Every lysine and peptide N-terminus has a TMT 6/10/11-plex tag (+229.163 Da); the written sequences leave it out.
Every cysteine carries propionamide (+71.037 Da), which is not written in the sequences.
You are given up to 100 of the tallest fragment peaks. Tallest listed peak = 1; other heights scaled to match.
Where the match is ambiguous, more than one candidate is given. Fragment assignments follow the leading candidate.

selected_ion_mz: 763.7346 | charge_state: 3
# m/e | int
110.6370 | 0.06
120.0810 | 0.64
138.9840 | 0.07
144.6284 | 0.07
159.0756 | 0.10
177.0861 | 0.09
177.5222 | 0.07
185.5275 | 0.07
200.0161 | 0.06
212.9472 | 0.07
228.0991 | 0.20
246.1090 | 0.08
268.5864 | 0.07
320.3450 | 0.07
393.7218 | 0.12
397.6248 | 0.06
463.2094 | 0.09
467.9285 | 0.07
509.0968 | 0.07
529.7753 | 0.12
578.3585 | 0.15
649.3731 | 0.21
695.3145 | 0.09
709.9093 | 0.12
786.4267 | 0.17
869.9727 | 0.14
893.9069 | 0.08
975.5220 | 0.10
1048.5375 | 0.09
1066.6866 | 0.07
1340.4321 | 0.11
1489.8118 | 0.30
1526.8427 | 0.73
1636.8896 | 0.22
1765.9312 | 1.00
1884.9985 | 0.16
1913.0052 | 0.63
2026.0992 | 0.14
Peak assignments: imm. F at 120.0810; y2-H2O at 159.0756; y2 at 177.0861; y3-H2O at 246.1090; b14-NH3²⁺ at 1048.5375; b9 at 1489.8118; b10 at 1636.8896; b11 at 1765.9312; a12 at 1884.9985; b12 at 1913.0052; b13 at 2026.0992
Putative peptide: ELTEEKETAFEFLSSA
Probability correct: 90%
PTMs: only the fixed ones
Precursor error: -0.4 ppm
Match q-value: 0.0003
Species: Mus musculus
Order not fixed by the main ion series: E1-A9, S15-A16

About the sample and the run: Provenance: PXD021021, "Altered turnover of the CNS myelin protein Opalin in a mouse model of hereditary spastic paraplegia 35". Sample origin: Mus musculus. Conditions of this sample: material: brain myelin; mixed conditions: wild type and FA2H knockout at 6, 13 and 17 months. Digestion of the proteins employed trypsin. Instrument of acquisition: LTQ Orbitrap Velos. Multiply charged fragments may be listed at their singly charged m/z, since the data were charge-deconvoluted.